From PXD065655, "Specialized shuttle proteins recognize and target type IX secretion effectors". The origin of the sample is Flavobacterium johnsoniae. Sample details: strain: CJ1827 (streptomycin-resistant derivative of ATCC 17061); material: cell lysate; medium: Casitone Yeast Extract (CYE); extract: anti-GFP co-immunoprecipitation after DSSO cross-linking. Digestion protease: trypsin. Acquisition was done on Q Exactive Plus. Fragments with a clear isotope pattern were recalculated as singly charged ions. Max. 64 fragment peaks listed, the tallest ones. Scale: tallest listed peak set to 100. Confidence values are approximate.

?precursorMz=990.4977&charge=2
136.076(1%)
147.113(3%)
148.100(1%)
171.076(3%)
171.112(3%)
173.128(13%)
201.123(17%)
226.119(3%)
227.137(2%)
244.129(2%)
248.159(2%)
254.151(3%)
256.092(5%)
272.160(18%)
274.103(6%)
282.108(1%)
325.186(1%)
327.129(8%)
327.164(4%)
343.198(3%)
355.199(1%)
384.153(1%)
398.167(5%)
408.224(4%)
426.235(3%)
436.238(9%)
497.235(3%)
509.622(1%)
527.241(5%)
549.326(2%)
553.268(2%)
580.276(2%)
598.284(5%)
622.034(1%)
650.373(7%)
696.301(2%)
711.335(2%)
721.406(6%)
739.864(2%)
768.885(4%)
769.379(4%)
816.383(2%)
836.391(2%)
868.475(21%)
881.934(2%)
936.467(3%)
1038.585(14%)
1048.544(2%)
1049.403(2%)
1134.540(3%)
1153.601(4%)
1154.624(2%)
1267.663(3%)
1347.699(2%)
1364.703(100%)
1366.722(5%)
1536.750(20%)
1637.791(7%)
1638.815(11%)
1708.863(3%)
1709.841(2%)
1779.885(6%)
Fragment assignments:
147.113 y(1) +K
248.159 y(2) +T
436.238 y(4) +ST
549.326 y(5) +I
650.373 y(6) +T
721.406 y(7) +A
868.475 y(8) +F
1038.585 y(10) +GI
1153.601 y(11) +D
1267.663 y(12) +N
1364.703 y(13) +P
1536.750 y(14) +D[Carbamidomethyl]
768.885 y(14)^2
1637.791 y(15) +T
1708.863 y(16) +A
1779.885 y(17) +A
201.123 b(2) +TV
272.160 b(3) +A
343.198 b(4) +A
1347.699 y(13)-17
881.934 y(17)-17^2
254.151 b(3)-18
325.186 b(4)-18
426.235 b(5)-18
598.284 b(6)-18
173.128 a(2)
171.112 internal VA
226.119 internal AAT-18
244.129 internal AAT
256.092 internal TD[Carbamidomethyl]-18
274.103 internal TD[Carbamidomethyl]
327.129 internal PND
384.153 internal D[Carbamidomethyl]PN
497.235 internal PNDGI
Potential peptides:
  TVAATD[Carbamidomethyl]PNDGIFATISTTK - strong
Mass error: -2.0 ppm | Bond coverage: 15 of 18 | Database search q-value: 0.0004 | Precursor neutral mass: 1978.981 Da | Stretches of unproven order: T1-V2, G10-I11, S16-T17